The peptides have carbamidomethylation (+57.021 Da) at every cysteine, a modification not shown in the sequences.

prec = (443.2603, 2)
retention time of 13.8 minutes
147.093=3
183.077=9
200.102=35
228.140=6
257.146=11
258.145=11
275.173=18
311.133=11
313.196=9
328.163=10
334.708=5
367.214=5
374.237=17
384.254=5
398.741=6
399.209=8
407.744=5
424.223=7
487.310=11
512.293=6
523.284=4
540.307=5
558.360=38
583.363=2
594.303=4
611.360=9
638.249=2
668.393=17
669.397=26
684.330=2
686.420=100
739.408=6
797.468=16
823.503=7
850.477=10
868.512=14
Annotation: b2-NH3 (183.077), b2 (200.102), y2-NH3 (258.145), y2 (275.173), b3-NH3 (311.133), b3 (328.163), y3 (374.237), y7(2+) (407.744), y5 (558.360), b6 (611.360), y6-NH3 (669.397), y6 (686.420), b7 (739.408)
Shortlist:
  AQQALVQK [0.99]
Formula: C38H68N12O12
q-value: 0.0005
Residues the ladder does not order: A4-L5

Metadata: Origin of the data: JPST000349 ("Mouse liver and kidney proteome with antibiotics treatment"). Organism of origin: Mus musculus. The proteins underwent trypsin digestion. What were the spectra measured on? TripleTOF 5600.